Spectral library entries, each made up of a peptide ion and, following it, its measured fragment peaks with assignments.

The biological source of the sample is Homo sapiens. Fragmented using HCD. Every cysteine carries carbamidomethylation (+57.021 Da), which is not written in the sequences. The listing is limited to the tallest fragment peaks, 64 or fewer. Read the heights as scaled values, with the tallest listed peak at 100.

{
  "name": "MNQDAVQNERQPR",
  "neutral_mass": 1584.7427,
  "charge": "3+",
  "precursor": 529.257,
  "ions": [[670.841, 100, "y11^2"], [606.809, 70, "y10^2"], [727.861, 64, "y12^2"], [549.296, 63, "y9^2"], [695.413, 38], [464.242, 30, "y7^2"], [719.351, 30, "y12-NH3^2"], [662.325, 27, "y11-NH3^2"], [513.777, 26, "y8^2"], [226.155, 26], [129.103, 24], [473.899, 20], [244.166, 19], [710.838, 18], [333.205, 17], [246.092, 17, "b2"], [661.833, 17, "y11-H2O^2"], [348.210, 16], [323.208, 16], [509.811, 9], [469.318, 9], [523.580, 8, "precursor-NH3^3"], [593.351, 8], [455.240, 8, "y7-H2O^2"], [199.059, 8], [201.070, 7], [733.341, 7], [200.140, 7], [400.212, 7, "y6^2"], [509.309, 6], [683.388, 6], [478.256, 6], [455.186, 5], [1415.333, 5], [724.833, 5], [299.111, 5], [513.267, 5], [229.064, 5, "b2-NH3"], [243.110, 5, "NQ internal"], [147.113, 5], [523.322, 5], [452.254, 5], [517.910, 5], [455.729, 4, "y7-NH3^2"], [681.301, 4], [441.564, 4], [441.890, 4], [505.127, 4], [480.278, 4], [429.176, 4, "NQDA internal"], [218.097, 4, "a2"], [173.129, 4], [342.684, 3], [199.108, 3], [175.120, 3, "y1"], [121.426, 3], [171.474, 3], [165.878, 3], [111.101, 2], [132.077, 2], [115.846, 2], [115.613, 2], [113.336, 2]]
}
Confidence: 99%